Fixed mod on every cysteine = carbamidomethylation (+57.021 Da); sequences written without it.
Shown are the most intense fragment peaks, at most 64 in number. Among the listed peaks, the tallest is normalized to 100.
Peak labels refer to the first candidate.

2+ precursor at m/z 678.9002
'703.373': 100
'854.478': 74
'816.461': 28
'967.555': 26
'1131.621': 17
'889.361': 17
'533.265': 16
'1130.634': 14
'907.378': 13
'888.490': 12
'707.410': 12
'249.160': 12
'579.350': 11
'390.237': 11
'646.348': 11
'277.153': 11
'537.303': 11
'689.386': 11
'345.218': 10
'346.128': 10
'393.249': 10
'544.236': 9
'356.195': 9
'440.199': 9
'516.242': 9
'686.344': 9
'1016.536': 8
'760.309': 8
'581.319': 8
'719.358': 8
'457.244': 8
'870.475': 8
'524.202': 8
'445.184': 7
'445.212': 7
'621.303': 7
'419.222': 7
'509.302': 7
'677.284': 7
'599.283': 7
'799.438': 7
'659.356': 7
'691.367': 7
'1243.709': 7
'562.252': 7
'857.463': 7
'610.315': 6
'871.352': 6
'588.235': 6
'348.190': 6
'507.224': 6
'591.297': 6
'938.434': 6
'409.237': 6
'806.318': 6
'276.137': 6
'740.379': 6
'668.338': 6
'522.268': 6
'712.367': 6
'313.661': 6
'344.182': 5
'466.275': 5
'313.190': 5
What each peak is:
y_3 +FVK 393.249
y_5 +SV 579.350
y_6 +Q 707.410
y_7 +F 854.478
y_8 +I 967.555
y_9 +Y 1130.634
y_10 +L 1243.709
b_3 +ILY 390.237
y_7-NH3(2+) 419.222
int(LYIF) 537.303
Ranking:
#1 ILYIFQSVFVK | 0.99
Molecular formula: C69H105N13O15; Error: +0.4 ppm; Share of listed intensity explained: 25%; Backbone bonds with an ion: 7 of 10; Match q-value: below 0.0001; Stretches of unproven order: S7-V8, F9-K11
Probably co-isolated: AEM(ox)TLDETLEALGLNANSK (3+), giving y_3 348.190, y_5 533.265, b_5 562.252, y_6 646.348, b_6 677.284, y_7 703.373, y_8 816.461, y_10 1016.536

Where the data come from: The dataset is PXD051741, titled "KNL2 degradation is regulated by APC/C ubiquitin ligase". Sample organism: Arabidopsis thaliana. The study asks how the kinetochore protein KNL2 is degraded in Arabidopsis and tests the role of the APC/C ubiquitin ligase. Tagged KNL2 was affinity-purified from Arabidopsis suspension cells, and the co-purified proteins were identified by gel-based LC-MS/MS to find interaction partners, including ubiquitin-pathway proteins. Recorded for this sample: extract: IgG bead affinity purification, in-gel tryptic digest. Digestion of the proteins employed trypsin. Spectra from maXis.